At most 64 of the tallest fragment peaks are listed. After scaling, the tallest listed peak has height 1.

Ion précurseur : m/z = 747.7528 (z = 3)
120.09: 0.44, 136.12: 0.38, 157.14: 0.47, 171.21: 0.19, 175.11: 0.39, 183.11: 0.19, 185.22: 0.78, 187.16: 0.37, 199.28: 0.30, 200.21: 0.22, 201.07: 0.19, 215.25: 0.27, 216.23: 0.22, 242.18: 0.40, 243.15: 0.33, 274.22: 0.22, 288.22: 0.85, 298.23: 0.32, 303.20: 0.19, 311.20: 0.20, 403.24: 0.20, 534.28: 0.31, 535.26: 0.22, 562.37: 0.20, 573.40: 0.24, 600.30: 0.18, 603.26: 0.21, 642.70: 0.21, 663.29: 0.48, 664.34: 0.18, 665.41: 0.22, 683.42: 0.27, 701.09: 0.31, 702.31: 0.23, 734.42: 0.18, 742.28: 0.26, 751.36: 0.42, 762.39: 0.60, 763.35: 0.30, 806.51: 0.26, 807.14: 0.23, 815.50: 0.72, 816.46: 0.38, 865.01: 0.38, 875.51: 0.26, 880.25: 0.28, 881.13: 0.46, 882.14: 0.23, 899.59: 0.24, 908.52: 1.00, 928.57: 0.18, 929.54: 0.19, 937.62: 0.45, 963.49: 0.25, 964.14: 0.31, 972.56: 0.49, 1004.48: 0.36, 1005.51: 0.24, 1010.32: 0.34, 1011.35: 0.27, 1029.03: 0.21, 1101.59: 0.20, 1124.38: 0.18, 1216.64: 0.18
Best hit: ALIQSVQTAIDATIKDIGDLR, 0.99
Modified residues: none
Formula: C97H169N27O33
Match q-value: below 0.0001
From protein: Putative virion structural protein 20 (SPN3US_0167, G5DER0)
Stretches of unproven order: A1-L2, A12-T13, K15-D16, I17-G18
Ions assigned:
a2 or y1-H2O: 157.14
y1: 175.11
b2: 185.22
y2: 288.22
b3: 298.23
y3: 403.24
y5: 573.40
y12^2: 665.41
y13^2: 701.09
y14^2: 751.36
y15-H2O^2: 806.51
y15^2: 815.50
y7: 816.46
y16^2: 865.01
y17-H2O^2: 899.59
y17^2: 908.52
y8: 929.54
y18-H2O^2: 963.49
y18^2: 972.56
y19^2: 1029.03
y10: 1101.59
y11: 1216.64

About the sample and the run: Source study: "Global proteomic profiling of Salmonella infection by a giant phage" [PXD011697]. The material is from Salmonella phage SPN3US. Sample conditions: material: cells; medium: M9CA medium with glucose. Protease used: trypsin. MS/MS acquired on Orbitrap Fusion Lumos. MS2 resolution: low (0.5 m/z tolerance).